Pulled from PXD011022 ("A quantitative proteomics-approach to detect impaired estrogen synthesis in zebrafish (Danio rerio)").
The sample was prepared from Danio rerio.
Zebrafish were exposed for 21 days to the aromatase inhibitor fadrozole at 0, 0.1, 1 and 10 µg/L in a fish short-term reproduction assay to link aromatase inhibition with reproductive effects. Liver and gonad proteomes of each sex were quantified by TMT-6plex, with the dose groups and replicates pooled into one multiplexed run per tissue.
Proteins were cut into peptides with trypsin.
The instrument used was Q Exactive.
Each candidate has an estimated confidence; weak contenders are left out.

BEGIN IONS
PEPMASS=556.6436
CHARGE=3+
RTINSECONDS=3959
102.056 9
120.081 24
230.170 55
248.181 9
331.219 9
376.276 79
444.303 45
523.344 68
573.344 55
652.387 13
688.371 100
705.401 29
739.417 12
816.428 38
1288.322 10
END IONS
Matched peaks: 688.371 b4 | 376.276 y1 | 523.344 y2 | 230.170 cleaved tag | 573.344 b3 | 444.303 b2 | 816.428 b5 | 120.081 imm F | 652.387 y3 | 739.417 y4 | 331.219 b1 | 102.056 imm E
Candidate: [TMT6plex]-TLEDQLSEFK[TMT6plex]
Estimated confidence: almost certain
Modified residues: a TMT 6/10/11-plex tag on the N-terminus and a TMT 6/10/11-plex tag on K10; Chemical formula: C69[13C]8H124N14[15N]2O24; Calculated mass: 1666.9183 Da; Matched intensity: 91%; Cleavages seen: 9 of 9; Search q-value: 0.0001; Measured neutral mass: 1666.909 Da